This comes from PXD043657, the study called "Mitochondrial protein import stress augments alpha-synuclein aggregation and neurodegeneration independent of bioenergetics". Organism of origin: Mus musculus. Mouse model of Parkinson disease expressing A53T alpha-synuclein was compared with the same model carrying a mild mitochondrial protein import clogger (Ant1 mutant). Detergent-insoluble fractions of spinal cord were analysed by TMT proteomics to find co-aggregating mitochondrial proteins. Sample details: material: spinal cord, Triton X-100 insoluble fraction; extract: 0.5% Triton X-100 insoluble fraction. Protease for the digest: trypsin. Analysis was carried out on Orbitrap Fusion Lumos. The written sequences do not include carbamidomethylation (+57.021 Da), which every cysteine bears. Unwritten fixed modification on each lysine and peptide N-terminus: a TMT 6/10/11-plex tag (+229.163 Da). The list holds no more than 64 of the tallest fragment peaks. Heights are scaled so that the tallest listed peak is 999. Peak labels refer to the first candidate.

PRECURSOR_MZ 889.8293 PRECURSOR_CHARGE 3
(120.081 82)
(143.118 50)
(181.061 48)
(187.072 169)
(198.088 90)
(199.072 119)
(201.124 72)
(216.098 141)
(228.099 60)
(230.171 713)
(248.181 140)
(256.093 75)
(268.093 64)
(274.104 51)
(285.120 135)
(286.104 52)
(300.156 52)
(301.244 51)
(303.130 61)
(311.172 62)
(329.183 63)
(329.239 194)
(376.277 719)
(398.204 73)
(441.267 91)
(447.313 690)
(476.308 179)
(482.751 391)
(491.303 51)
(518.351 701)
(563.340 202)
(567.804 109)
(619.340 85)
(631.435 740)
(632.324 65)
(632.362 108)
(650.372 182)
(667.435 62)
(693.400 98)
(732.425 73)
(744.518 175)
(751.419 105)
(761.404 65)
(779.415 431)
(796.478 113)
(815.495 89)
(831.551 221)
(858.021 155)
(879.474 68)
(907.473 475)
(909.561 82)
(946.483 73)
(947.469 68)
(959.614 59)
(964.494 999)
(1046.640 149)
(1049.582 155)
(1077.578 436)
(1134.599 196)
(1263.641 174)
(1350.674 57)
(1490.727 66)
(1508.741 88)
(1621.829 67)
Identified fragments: 964.494 b7; 631.435 y4; 376.277 y1; 230.171 whole tag; 518.351 y3; 447.313 y2; 907.473 b6; 1077.578 b8; 779.415 b5; 831.551 y6; 563.340 b3; 1134.599 b9; 329.239 b1; 650.372 b4; 476.308 b2; 744.518 y5; 1263.641 b10; 187.072 internal GE; 1049.582 a8; 1046.640 y8; 216.098 internal SQ; 285.120 internal SQS-H2O; 632.362 b4-H2O; 751.419 a5; 198.088 internal SQ-H2O; 1508.741 b13; 120.081 imm. F; 256.093 internal GES-H2O; 946.483 b7-H2O; 201.124 internal LS; 947.469 b7-NH3; 879.474 a6; 1621.829 b14; 1490.727 b13-H2O; 761.404 b5-H2O; 329.183 internal LSQ; 311.172 internal LSQ-H2O; 303.130 internal SQS; 959.614 y7; 1350.674 b11; 300.156 internal LGE; 301.244 a1; 274.104 internal GES
Putative peptide: VFSSEQGLGESSALSQSIIAAK, 99%
Molecular formula: C111[13C]8H197N27[15N]2O39; Share of listed intensity explained: 82%